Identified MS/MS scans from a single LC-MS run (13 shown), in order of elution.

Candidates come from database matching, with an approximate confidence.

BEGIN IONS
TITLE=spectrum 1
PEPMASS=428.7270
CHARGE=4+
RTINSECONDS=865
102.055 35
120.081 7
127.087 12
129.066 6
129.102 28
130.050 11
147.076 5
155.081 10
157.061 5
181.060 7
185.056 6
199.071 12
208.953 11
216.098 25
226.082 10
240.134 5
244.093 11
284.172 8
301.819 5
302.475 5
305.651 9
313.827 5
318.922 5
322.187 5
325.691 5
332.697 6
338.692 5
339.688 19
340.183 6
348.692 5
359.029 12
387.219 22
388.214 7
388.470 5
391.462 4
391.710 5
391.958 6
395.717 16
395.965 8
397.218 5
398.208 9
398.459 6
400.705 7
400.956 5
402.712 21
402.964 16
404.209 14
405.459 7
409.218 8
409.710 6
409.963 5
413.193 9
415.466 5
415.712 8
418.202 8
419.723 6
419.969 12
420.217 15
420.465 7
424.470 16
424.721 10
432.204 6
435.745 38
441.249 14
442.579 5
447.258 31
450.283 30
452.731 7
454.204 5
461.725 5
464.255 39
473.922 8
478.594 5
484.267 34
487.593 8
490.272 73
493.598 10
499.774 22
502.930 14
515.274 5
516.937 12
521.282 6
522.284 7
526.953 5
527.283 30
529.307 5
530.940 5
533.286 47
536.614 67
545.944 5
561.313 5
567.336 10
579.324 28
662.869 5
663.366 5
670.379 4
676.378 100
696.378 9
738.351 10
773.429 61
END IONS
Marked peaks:
322.187  y2+ +RF
450.283  y3+ +K
579.324  y4+ +E
676.378  y5+ +P
338.692  y5++
773.429  y6+ +P
387.219  y6++
435.745  y7++ +P
464.255  y8++ +G
499.774  y9++ +A
670.379  y12++ +GRK
447.258  y12+++
490.272  y13+++ +E
533.286  y14+++ +E
244.093  b2+ +NE
313.827  b9+++
561.313  y4-H2O+
226.082  b2-H2O+
413.193  b8-NH3++
461.725  b9-NH3++
216.098  a2+
424.470  p-NH3++++
127.087  internal-GP-CO
129.066  internal-AG
155.081  internal-GP
102.055  imm E
120.081  imm F
424.721  p-NH3++++ M+1
Assignment: NEEGRKAGPPPEKRF
ID confidence: 0.99

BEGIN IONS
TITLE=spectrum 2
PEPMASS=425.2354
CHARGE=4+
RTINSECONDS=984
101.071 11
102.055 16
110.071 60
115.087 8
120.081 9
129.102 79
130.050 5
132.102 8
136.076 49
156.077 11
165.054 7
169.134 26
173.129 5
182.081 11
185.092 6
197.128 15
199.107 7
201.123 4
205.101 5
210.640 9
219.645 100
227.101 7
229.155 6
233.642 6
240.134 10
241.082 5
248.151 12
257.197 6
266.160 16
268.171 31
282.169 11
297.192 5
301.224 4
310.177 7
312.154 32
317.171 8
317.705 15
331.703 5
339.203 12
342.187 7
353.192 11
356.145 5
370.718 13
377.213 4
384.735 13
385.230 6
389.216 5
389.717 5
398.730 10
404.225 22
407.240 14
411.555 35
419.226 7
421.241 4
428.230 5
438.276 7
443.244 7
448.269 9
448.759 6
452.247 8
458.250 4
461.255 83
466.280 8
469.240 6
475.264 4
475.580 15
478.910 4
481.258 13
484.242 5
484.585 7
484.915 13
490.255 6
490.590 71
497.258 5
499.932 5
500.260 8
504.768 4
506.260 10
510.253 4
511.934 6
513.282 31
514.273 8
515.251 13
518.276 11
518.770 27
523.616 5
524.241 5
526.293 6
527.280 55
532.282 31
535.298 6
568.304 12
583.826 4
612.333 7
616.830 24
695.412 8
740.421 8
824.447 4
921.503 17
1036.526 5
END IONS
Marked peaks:
182.081  y1+ +Y
310.177  y2+ +K
438.276  y3+ +K
695.412  y5+ +EK
824.447  y6+ +E
921.503  y7+ +P
461.255  y7++
1036.526  y8+ +D
518.770  y8++
568.304  y9++ +V
616.830  y10++ +P
411.555  y10+++
266.160  b2+ +HK
353.192  b3+ +S
466.280  b4+ +I
233.642  b4++
282.169  b5++ +P
331.703  b6++ +V
389.216  b7++ +D
421.241  y3-NH3+
339.203  y5-H2O++
452.247  y7-H2O++
510.253  y8-NH3++
248.151  b2-H2O+
448.269  b4-H2O+
312.154  internal-PVD
356.145  internal-PEE
484.242  internal-PEEK
612.333  internal-PEEKK
102.055  imm E
110.071  imm H
136.076  imm Y
Assignment: HKSIPVDPEEKKKY
ID confidence: 0.99

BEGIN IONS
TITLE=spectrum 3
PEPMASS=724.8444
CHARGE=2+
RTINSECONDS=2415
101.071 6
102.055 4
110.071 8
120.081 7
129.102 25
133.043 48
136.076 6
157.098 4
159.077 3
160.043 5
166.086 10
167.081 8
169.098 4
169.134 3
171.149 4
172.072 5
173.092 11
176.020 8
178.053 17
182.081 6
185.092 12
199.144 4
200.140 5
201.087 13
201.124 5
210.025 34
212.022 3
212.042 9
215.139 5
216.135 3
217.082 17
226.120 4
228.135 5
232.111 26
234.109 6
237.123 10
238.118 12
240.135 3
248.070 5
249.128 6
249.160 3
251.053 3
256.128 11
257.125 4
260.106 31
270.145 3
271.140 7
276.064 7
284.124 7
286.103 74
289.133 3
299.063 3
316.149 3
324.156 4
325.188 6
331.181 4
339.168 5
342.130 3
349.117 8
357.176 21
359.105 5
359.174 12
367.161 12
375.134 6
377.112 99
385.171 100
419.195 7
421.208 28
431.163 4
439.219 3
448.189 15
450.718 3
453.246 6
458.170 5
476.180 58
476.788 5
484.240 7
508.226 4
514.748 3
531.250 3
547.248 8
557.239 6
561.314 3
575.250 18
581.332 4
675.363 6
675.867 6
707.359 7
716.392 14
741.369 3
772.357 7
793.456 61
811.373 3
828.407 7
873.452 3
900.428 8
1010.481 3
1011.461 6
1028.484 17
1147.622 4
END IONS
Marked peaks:
166.086  y1+ +F
237.123  y2+ +A
324.156  y3+ +S
421.208  y4+ +P
873.452  y8+
201.087  b2+ +AE
900.428  b8+
450.718  b8++
1028.484  b9+ +Q
514.748  b9++
531.250  y5-H2O+
1010.481  b9-H2O+
1011.461  b9-NH3+
173.092  a2+
101.071  imm Q
102.055  imm E
120.081  imm F
133.043  imm C(cam)
Assignment: AESC(cam)KPVQQPSAF
ID confidence: 0.90

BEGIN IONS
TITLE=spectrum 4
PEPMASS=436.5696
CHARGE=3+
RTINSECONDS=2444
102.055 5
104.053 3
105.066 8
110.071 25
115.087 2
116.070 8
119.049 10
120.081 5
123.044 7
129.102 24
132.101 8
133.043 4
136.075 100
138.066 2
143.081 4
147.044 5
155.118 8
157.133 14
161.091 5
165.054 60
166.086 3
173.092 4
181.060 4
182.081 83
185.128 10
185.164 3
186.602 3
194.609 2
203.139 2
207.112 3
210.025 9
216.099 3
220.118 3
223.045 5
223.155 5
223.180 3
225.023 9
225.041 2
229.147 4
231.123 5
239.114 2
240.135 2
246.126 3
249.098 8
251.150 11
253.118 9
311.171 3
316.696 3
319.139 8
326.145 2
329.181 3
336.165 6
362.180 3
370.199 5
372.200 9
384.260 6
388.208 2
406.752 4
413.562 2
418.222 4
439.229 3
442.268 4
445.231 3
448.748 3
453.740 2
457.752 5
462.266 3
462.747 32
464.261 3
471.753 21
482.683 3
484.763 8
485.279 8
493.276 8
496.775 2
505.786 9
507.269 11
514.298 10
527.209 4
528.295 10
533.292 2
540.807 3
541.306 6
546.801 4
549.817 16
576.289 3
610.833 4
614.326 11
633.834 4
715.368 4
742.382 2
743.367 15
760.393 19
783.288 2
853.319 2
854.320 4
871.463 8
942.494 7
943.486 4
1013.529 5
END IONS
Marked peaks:
182.081  y1+ +Y
253.118  y2+ +A
546.801  y9++
610.833  y10++ +Q
216.099  b2+ +SQ
372.200  b3+ +R
186.602  b3++
485.279  b4+ +L
614.326  b5+ +E
743.367  b6+ +E
871.463  b7+ +K
942.494  b8+ +A
471.753  b8++
528.295  b9++ +L
462.747  b8-H2O++
715.368  a6+
311.171  internal-EKA-H2O
329.181  internal-EKA
384.260  internal-KALA
442.268  internal-EKAL
102.055  imm E
136.075  imm Y
Assignment: SQRLEEKALAY
ID confidence: 0.99

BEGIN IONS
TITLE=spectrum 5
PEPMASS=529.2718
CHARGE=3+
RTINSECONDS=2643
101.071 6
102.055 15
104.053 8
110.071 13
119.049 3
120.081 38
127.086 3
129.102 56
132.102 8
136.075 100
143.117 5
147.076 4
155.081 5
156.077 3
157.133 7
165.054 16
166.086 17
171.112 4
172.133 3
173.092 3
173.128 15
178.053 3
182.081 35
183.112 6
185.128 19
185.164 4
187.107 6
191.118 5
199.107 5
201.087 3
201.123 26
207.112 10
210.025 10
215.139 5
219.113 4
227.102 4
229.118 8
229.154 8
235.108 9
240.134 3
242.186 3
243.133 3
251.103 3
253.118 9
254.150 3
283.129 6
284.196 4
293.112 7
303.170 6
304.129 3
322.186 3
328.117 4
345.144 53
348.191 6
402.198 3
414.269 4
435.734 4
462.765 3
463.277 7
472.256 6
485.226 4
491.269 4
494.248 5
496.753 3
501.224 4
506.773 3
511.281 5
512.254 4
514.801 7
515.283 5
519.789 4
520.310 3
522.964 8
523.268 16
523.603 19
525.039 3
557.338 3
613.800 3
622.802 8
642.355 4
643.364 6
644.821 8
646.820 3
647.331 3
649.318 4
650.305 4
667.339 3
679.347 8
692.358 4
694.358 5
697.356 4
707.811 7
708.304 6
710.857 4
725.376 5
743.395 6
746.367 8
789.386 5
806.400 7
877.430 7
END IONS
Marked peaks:
166.086  y1+ +F
253.118  y2+ +S
512.254  y4+ +MK
649.318  y5+ +H
746.367  y6+ +P
494.248  y9++ +SGP
622.802  y11++ +KE
679.347  y12++ +I
229.118  b2+ +EV
743.395  b7+
667.339  b12++
710.857  b13++ +S
235.108  y2-H2O+
485.226  y9-H2O++
613.800  y11-H2O++
725.376  b7-H2O+
102.055  a1+
201.123  a2+
523.268  p-H2O+++
523.603  p-NH3+++
402.198  internal-KESG
104.053  imm M
110.071  imm H
120.081  imm F
Assignment: EVIKESGPPHMKSF
ID confidence: 0.99

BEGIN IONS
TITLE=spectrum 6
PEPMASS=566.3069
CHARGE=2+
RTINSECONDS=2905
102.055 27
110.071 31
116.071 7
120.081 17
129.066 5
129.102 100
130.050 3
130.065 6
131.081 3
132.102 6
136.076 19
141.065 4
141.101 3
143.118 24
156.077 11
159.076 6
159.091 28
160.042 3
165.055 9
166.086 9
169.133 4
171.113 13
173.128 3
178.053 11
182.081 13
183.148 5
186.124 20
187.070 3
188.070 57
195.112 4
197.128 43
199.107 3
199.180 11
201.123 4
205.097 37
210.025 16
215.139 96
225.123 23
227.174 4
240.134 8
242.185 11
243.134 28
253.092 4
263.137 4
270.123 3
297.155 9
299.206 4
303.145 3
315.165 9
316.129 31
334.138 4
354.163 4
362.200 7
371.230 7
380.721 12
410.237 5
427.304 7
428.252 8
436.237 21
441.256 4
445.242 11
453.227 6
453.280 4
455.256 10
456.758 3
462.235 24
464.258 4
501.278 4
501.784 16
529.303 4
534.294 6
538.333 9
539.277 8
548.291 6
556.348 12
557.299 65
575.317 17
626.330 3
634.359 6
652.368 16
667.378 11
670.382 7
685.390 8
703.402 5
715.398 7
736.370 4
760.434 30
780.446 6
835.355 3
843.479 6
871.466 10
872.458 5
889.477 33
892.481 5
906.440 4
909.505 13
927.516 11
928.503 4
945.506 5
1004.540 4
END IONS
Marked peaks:
205.097  y1+ +W
334.138  y2+ +E
462.235  y3+ +K
575.317  y4+ +I
760.434  y6+ +GK
380.721  y6++
889.477  y7+ +E
445.242  y7++
501.784  y8++ +L
243.134  b2+ +EL
670.382  b6+
927.516  b8+ +KE
464.258  b8++
316.129  y2-H2O+
871.466  y7-H2O+
872.458  y7-NH3+
436.237  y7-H2O++
225.123  b2-H2O+
354.163  b3-H2O+
539.277  b5-H2O+
652.368  b6-H2O+
909.505  b8-H2O+
455.256  b8-H2O++
102.055  a1+
215.139  a2+
159.076  internal-EG-CO
186.124  internal-GK
187.070  internal-EG
242.185  internal-KI
297.155  internal-EGK-H2O
299.206  internal-GKI
315.165  internal-EGK
371.230  internal-IKE
427.304  internal-GKIK
428.252  internal-LEGK
159.091  imm W
Assignment: ELEGKIKEW
ID confidence: 0.99

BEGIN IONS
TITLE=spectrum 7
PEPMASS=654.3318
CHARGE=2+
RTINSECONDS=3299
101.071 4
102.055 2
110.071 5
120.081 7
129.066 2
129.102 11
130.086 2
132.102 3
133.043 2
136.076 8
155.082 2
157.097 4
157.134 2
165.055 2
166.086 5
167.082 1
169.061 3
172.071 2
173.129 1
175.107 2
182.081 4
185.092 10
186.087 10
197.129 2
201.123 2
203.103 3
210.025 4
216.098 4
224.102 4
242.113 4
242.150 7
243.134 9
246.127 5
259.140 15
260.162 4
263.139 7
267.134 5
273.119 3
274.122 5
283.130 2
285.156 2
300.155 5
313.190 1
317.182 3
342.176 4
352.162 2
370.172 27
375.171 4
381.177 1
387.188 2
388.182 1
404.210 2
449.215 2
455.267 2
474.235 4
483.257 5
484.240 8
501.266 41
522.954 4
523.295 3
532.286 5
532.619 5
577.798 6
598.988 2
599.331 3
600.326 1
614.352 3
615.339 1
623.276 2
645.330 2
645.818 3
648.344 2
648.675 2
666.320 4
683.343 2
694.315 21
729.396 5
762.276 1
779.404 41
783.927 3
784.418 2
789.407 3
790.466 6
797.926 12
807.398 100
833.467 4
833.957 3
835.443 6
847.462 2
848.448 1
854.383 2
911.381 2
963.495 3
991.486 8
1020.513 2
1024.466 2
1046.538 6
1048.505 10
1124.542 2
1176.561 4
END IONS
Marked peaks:
132.102  y1+ +L
260.162  y2+ +Q
317.182  y3+ +G
404.210  y4+ +S
501.266  y5+ +P
614.352  y6+ +L
449.215  b3+ +RYE
623.276  b5+ +SS
694.315  b6+ +A
807.398  b7+ +L
991.486  b9+ +PS
1048.505  b10+ +G
1176.561  b11+ +Q
242.150  y2-H2O+
243.134  y2-NH3+
300.155  y3-NH3+
387.188  y4-NH3+
483.257  y5-H2O+
484.240  y5-NH3+
666.320  a6+
779.404  a7+
963.495  a9+
1020.513  a10+
645.330  p-H2O++
645.818  p-NH3++
157.097  internal-PS-CO
167.082  internal-PS-H2O
185.092  internal-PS
186.087  internal-GQ
224.102  internal-PSG-H2O
242.113  internal-PSG
273.119  internal-SGQ
370.172  internal-PSGQ
101.071  imm Q
102.055  imm E
136.076  imm Y
Assignment: RYESSALPSGQL
ID confidence: 0.99

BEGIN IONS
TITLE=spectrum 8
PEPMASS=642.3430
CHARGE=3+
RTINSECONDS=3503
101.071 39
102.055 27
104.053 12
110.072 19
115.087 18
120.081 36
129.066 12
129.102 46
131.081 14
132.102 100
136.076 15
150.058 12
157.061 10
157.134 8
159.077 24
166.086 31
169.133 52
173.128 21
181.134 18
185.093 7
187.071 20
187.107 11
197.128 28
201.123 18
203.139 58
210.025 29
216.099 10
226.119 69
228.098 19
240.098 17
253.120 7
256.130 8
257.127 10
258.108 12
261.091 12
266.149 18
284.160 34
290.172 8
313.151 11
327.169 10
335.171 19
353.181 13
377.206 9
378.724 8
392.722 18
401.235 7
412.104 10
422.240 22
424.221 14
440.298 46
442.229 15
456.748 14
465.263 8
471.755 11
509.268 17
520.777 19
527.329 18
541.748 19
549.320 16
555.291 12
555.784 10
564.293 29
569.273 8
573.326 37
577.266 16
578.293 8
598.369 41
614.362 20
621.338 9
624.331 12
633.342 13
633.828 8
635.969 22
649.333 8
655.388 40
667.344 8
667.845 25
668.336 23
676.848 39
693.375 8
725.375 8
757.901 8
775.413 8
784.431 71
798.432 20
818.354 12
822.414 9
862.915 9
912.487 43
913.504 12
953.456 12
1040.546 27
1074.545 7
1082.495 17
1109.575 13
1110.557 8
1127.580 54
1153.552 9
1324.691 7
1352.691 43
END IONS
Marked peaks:
132.102  y1+ +L
203.139  y2+ +A
290.172  y3+ +S
377.206  y4+ +S
573.326  y6+ +PV
798.432  y8+ +PQ
440.298  b4+
527.329  b5+ +S
598.369  b6+ +A
655.388  b7+ +G
784.431  b8+ +E
392.722  b8++
912.487  b9+ +Q
456.748  b9++
1040.546  b10+ +Q
520.777  b10++
1127.580  b11+ +S
564.293  b11++
1352.691  b13+ +PQ
676.848  b13++
725.375  b14++ +P
1109.575  b11-H2O+
1110.557  b11-NH3+
555.291  b11-H2O++
555.784  b11-NH3++
667.845  b13-H2O++
668.336  b13-NH3++
1324.691  a13+
129.066  internal-AG
131.081  internal-SA-CO
159.077  internal-SA
169.133  internal-PV-CO
185.093  internal-SP
187.071  internal-GE
187.107  internal-VS
197.128  internal-PV
216.099  internal-QS
226.119  internal-PQ
240.098  internal-EQ-H2O
258.108  internal-EQ
266.149  internal-PVS-H2O
284.160  internal-PVS
313.151  internal-QSP
422.240  internal-PQPV
442.229  internal-PVSSA
509.268  internal-PQPVS
101.071  imm Q
102.055  imm E
Assignment: ARIVSAGEQQSPQPVSSAL
ID confidence: 0.99

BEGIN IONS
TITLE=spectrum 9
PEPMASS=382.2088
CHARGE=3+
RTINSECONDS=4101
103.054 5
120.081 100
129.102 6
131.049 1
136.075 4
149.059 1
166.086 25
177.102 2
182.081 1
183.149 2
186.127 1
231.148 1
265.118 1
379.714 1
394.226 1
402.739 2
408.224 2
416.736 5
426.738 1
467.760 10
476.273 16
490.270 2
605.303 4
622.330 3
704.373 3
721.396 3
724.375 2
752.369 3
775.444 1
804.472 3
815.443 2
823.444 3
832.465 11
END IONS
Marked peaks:
166.086  y1+ +F
775.444  b6+
832.465  b7+ +G
416.736  b7++
490.270  b8++ +F
379.714  b6-NH3++
815.443  b7-NH3+
408.224  b7-NH3++
804.472  a7+
120.081  imm F
136.075  imm Y
Assignment: KVVRYEGFF
ID confidence: 0.90

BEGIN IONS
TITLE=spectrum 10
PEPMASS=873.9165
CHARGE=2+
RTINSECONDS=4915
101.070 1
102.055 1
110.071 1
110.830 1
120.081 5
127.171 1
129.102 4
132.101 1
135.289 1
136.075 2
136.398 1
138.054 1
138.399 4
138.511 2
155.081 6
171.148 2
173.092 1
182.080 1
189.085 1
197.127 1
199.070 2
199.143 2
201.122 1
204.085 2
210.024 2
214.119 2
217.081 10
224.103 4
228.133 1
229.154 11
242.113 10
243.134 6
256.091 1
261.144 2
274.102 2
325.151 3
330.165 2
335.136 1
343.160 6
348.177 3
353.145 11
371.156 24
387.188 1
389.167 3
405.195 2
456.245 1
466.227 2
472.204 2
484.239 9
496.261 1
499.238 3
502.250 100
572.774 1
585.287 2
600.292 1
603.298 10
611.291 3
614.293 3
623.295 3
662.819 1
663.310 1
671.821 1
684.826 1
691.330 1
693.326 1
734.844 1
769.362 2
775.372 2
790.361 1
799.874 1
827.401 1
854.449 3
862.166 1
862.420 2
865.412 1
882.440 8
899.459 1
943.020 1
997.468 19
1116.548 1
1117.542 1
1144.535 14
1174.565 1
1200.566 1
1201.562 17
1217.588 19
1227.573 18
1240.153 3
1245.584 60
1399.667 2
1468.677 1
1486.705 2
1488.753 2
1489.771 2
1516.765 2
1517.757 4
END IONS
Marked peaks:
132.101  y1+ +L
261.144  y2+ +E
348.177  y3+ +S
405.195  y4+ +G
502.250  y5+ +P
603.298  y6+ +T
496.261  b6+
611.291  b7+ +D
769.362  b9+ +GT
882.440  b10+ +I
997.468  b11+ +D
499.238  b11++
1144.535  b12+ +F
572.774  b12++
1245.584  b13+ +T
623.295  b13++
671.821  b14++ +P
1399.667  b15+ +G
243.134  y2-H2O+
330.165  y3-H2O+
387.188  y4-H2O+
484.239  y5-H2O+
585.287  y6-H2O+
1227.573  b13-H2O+
614.293  b13-H2O++
662.819  b14-H2O++
663.310  b14-NH3++
691.330  b15-H2O++
1468.677  b16-H2O+
734.844  b16-H2O++
101.070  a2+
854.449  a10+
1116.548  a12+
1217.588  a13+
865.412  p-NH3++
155.081  internal-GP
189.085  internal-SE-CO
199.070  internal-SE-H2O
217.081  internal-SE
224.103  internal-PGS-H2O
242.113  internal-PGS
256.091  internal-DGT-H2O
274.102  internal-DGT
343.160  internal-TPGS
371.156  internal-PGSE
102.055  imm E
120.081  imm F
1117.542  a12+ M+1
Assignment: AGGPGRDGTIDFTPGSEL
ID confidence: 0.99

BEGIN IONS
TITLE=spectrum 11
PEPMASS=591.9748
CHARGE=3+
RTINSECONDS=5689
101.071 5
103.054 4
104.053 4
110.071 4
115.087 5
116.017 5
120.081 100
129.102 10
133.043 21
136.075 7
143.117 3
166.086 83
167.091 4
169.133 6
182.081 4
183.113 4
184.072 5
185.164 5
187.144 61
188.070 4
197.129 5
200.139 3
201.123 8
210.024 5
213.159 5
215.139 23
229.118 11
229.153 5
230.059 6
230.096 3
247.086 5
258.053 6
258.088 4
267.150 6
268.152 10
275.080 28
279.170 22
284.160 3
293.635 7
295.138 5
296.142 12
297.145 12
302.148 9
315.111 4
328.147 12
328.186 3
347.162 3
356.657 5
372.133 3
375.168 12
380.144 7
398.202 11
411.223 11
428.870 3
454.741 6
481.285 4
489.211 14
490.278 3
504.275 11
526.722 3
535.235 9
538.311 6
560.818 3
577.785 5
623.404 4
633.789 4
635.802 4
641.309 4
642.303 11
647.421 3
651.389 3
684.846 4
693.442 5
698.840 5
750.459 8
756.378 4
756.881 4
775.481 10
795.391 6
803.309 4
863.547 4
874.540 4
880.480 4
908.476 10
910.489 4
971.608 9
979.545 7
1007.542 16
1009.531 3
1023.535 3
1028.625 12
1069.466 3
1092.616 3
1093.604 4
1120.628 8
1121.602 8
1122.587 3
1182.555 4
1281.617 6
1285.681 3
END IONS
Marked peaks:
166.086  y1+ +F
279.170  y2+ +I
647.421  y5+ +RIV
775.481  y6+ +Q
874.540  y7+ +V
971.608  y8+ +P
1028.625  y9+ +G
215.139  b2+ +TI
375.168  b3+ +C(cam)
489.211  b4+ +N
803.309  b7+ +PC(cam)G
642.303  b11++
698.840  b12++ +I
197.129  b2-H2O+
633.789  b11-NH3++
187.144  a2+
185.164  internal-IV-CO
213.159  internal-IV
230.096  internal-PC(cam)-CO
247.086  internal-C(cam)N-CO
258.088  internal-PC(cam)
275.080  internal-C(cam)N
315.111  internal-PC(cam)G
372.133  internal-C(cam)NP
481.285  internal-PVQR
693.442  internal-PVQRIV
101.071  imm Q
120.081  imm F
133.043  imm C(cam)
167.091  y1+ M+1
Assignment: TIC(cam)NPC(cam)GPVQRIVIF
ID confidence: 0.99

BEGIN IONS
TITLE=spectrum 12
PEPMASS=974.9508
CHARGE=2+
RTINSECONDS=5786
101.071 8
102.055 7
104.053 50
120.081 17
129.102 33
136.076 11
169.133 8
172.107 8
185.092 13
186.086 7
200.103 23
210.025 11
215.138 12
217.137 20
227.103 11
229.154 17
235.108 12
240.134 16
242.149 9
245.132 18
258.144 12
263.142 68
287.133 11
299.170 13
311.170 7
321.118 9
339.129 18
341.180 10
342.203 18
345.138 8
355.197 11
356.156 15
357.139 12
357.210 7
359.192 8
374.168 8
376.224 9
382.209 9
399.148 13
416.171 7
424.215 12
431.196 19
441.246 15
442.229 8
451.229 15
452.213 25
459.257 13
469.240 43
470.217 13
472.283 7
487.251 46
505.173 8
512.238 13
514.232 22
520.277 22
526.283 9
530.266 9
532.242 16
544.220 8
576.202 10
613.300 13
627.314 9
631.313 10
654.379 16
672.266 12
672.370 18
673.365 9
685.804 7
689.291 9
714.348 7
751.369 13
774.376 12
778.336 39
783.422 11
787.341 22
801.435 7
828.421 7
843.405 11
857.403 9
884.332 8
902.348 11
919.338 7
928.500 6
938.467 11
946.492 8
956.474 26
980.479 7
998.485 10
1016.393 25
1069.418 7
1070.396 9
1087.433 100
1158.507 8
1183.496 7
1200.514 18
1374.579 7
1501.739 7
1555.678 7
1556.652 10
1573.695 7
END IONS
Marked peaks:
263.142  y2+ +ML
376.224  y3+ +I
200.103  b2+ +QA
287.133  b3+ +S
374.168  b4+ +S
487.251  b5+ +L
998.485  b10+
1158.507  b11+ +C(cam)
1573.695  b15+
245.132  y2-H2O+
774.376  y7-NH3+
356.156  b4-H2O+
357.139  b4-NH3+
469.240  b5-H2O+
470.217  b5-NH3+
980.479  b10-H2O+
1555.678  b15-H2O+
1556.652  b15-NH3+
101.071  a1+
172.107  a2+
459.257  a5+
299.170  internal-NAI
345.138  internal-TEN
359.192  internal-ASSL
399.148  internal-PADD
505.173  internal-C(cam)TEN
672.266  internal-PADDLC(cam)
102.055  imm E
104.053  imm M
Assignment: QASSLPADDLC(cam)TENAIML
ID confidence: 0.90

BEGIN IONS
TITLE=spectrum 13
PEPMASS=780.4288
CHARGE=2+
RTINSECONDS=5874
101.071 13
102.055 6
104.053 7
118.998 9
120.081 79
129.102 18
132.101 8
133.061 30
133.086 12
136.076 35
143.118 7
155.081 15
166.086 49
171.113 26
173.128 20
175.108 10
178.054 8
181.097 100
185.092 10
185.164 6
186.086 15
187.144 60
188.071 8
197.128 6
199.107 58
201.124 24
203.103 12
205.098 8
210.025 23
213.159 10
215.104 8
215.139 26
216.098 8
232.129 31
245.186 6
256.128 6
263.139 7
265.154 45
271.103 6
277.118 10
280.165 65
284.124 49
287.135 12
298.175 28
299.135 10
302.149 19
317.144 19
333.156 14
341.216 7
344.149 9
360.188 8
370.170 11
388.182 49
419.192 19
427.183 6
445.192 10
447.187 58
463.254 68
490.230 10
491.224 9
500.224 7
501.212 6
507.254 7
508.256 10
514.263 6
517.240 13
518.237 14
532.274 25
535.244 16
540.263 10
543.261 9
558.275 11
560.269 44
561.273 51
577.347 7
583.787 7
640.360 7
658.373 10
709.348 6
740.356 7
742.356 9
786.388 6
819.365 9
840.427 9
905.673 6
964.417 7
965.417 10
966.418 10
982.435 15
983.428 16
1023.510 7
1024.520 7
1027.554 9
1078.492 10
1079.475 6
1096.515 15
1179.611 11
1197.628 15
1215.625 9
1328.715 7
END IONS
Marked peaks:
133.061  y1+ +N
232.129  y2+ +V
215.139  b2+ +TI
445.192  b4+ +DD
558.275  b5+ +L
786.388  b7+ +ID
1027.554  b9+ +KL
1328.715  b12+ +STI
215.104  y2-NH3+
197.128  b2-H2O+
427.183  b4-H2O+
540.263  b5-H2O+
1197.628  b11-H2O+
187.144  a2+
Assignment: TIDDLIDKLSTIVN
ID confidence: 0.90

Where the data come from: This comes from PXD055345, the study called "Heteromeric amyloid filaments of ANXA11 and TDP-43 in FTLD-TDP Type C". Taxonomy: Homo sapiens. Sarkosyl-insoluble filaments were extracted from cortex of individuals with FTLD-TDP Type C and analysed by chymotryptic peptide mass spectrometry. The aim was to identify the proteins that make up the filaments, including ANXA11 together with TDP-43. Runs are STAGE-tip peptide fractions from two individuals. Sample conditions: material: prefrontal cortex, sarkosyl-insoluble filament extract; clinical group: FTLD-TDP type C; extract: sarkosyl-insoluble, chymotrypsin digest; fraction: 2. Digestion: chymotrypsin. Which instrument and fragmentation? Q Exactive Plus and HCD.